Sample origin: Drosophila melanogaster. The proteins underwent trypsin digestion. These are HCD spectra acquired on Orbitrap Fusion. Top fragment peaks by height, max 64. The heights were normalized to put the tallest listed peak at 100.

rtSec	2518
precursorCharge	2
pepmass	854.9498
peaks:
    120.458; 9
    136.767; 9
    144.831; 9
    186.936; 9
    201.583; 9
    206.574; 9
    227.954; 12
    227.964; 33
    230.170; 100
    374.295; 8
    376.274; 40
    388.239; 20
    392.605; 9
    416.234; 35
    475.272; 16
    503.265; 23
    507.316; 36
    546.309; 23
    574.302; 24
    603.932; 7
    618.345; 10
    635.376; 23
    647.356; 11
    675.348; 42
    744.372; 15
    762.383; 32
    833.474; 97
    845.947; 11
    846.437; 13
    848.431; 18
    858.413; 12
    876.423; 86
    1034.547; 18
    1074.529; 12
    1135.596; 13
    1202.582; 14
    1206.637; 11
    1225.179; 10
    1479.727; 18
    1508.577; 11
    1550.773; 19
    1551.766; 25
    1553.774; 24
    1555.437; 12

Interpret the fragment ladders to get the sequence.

A precursor at m/z 854.9498 with charge 2+ means a neutral mass of 1707.885 Da.

y series, reading in from the C-terminus, initial value water plus a proton (19.018):
y1 376.274: +357.256 = K(+229.16)
y2 507.316: +131.042 = M
y3 635.376: +128.060 = Q
y5 833.474: +198.098 = maybe P + T; order not shown
y7 1034.547: +201.073 = maybe N + S; order not shown
y8 1135.596: +101.049 = T
y9 1206.637: +71.041 = A
From the last y ion up to MH+: 502.26 = maybe S + W, after taking off the terminal +229.16; order not shown

b ladder as read from the N-terminus, with a proton (1.007) as the base:
b(n) 416.234: +415.227 = maybe W, or A + D, or E + G, after taking off the terminal +229.16; order not shown
b(n) 503.265: +87.031 = S
b(n) 574.302: +71.037 = A
b(n) 675.348: +101.046 = T
b(n) 762.383: +87.035 = S
b(n) 876.423: +114.040 = N
b(n) 1074.529: +198.106 = maybe P + T; order not shown
b(n) 1202.582: +128.053 = Q
Going from the last b ion to the whole peptide (MH+ minus water): 488.30 = maybe K(+229.16) + M; order not shown

Together the steps give <415.227>SATSN<198.106>QMK[TMT6plex], with each open stretch written as its mass.

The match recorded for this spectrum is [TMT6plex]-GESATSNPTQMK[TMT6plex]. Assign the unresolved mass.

[TMT6plex]-GE weighs 415.227, for the gap of 415.227.
PT weighs 198.100, for the gap of 198.106.
The peptide's calculated mass is 1707.887 Da.

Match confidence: confident
Interpreted peaks: 230.170 = whole tag | 833.474 = y5 | 876.423 = b7 | 675.348 = b5 | 376.274 = y1 | 507.316 = y2 | 416.234 = b2 | 762.383 = b6 | 574.302 = b4 | 503.265 = b3 | 546.309 = a4 | 635.376 = y3 | 388.239 = a2 | 1034.547 = y7 | 848.431 = a7 | 475.272 = a3 | 744.372 = b6-H2O | 1202.582 = b10 | 1135.596 = y8 | 846.437 = precursor-NH3++ | 1074.529 = b9 | 858.413 = b7-H2O | 1206.637 = y9 | 845.947 = precursor-H2O++ | 647.356 = a5 | 618.345 = y3-NH3